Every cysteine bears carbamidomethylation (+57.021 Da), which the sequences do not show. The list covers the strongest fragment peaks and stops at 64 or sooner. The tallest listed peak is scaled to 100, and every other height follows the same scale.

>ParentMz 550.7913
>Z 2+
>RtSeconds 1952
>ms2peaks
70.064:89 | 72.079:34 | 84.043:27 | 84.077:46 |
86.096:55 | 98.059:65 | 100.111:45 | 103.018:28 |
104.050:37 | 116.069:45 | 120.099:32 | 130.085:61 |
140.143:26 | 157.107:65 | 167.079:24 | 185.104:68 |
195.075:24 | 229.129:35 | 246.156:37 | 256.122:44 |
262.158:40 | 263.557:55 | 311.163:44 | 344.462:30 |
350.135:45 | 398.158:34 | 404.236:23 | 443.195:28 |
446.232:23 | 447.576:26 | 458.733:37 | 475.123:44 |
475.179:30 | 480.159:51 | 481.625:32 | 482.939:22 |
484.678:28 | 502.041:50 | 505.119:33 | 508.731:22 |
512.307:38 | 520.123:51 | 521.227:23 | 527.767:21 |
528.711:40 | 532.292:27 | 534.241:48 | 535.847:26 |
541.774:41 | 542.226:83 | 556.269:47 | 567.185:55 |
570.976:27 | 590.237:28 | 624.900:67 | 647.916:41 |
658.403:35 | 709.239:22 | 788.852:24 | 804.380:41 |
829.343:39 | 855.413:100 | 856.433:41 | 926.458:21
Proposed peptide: [Formyl]-REELVAEAR - 40% or none of these - 60%
Annotated peaks: imm(V) (72.079); imm(E-H2O) (84.043); imm(L/I) (86.096); a1 (157.107); b1 (185.104); y2-NH3 (229.129); y2 (246.156); b3 (443.195); y4 (446.232); y8^2+ (458.733); prec-H2O^2+ (541.774); b4 (556.269); b7 (855.413); b8 (926.458)

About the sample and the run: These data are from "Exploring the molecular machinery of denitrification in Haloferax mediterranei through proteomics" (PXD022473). Sampled organism(s): Haloferax mediterranei ATCC 33500. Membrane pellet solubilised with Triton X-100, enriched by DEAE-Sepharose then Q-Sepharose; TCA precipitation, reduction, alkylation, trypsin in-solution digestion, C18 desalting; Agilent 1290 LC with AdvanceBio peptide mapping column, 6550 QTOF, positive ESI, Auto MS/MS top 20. Experimental condition: strain: R-4 (ATCC 33500); material: membrane fraction (detergent micelles); genotype: wild type; treatment: anaerobic with 50 mM nitrate (denitrifying); time: 6 days anaerobic incubation; medium: 20% salt water with 0.5% yeast extract; extract: Triton X-100 solubilised membrane proteins; method: reversed-phase peptide LC, positive ESI QTOF, Auto MS/MS. The proteins underwent trypsin digestion. Fragmentation | CID.